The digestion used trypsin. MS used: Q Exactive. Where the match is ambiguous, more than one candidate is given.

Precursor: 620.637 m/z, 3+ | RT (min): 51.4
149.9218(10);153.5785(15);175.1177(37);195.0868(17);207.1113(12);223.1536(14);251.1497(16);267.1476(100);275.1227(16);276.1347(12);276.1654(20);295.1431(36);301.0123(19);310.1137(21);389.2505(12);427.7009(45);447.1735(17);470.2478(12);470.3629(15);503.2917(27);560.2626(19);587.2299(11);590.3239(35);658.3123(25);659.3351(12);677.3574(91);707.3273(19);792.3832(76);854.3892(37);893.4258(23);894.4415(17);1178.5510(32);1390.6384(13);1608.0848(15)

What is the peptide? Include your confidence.
1) FFLHHGDLTDSSNLTR - 99%

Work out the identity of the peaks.
175.12 y1 | 276.17 y2 | 389.25 y3 | 503.29 y4 | 590.32 y5 | 677.36 y6 | 792.38 y7 | 893.43 y8 | 1178.55 y11 | 658.31 y12++ | 295.14 b2 | 854.39 b7 | 427.70 b7++ | 659.34 y6-H2O | 267.15 a2 | 195.09 int HG | 223.15 int LH-CO | 251.15 int LH | 275.12 int HH | 310.11 int HGD | 447.17 int HHGD

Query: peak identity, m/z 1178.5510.
Assignment for m/z 1178.5510: y11, i.e. the last 11 residues (GDLTDSSNLTR), charge 1+.

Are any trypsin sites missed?
Missed sites: 0.

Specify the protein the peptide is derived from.
GDP-mannose 4,6-dehydratase (gmd, A0A0K2GG40), residues 60 to 75.